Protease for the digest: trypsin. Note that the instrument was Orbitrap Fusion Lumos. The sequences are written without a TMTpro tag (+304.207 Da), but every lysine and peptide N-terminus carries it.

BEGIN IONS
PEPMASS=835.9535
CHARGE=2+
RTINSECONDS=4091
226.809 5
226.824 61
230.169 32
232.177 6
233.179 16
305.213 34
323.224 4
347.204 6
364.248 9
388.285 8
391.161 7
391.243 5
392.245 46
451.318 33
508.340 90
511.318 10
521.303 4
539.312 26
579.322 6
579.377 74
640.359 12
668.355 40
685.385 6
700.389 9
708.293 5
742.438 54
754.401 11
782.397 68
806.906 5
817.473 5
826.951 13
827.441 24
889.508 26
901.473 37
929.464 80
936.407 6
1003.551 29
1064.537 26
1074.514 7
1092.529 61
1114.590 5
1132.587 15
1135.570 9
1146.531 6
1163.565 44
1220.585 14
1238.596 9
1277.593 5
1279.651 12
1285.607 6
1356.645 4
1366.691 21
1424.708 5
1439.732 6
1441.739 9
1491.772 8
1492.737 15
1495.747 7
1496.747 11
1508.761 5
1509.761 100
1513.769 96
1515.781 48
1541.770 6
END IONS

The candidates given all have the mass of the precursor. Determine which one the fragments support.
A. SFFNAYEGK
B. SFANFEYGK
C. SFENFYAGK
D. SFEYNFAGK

Candidate C, SFENFYAGK.

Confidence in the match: 0.99
Fragment assignments: 451.318 (y1), 508.340 (y2), 579.377 (y3), 742.438 (y4), 889.508 (y5), 1003.551 (y6), 1132.587 (y7), 1279.651 (y8), 392.245 (b1), 539.312 (b2), 668.355 (b3), 782.397 (b4), 929.464 (b5), 1092.529 (b6), 1163.565 (b7), 1220.585 (b8), 1114.590 (y7-H2O), 521.303 (b2-H2O), 1074.514 (b6-H2O), 1146.531 (b7-NH3), 364.248 (a1), 511.318 (a2), 640.359 (a3), 754.401 (a4), 901.473 (a5), 1064.537 (a6), 1135.570 (a7), 826.951 (precursor-H2O^2), 827.441 (precursor-NH3^2), 391.161 (internal FEN), 305.213 (whole tag)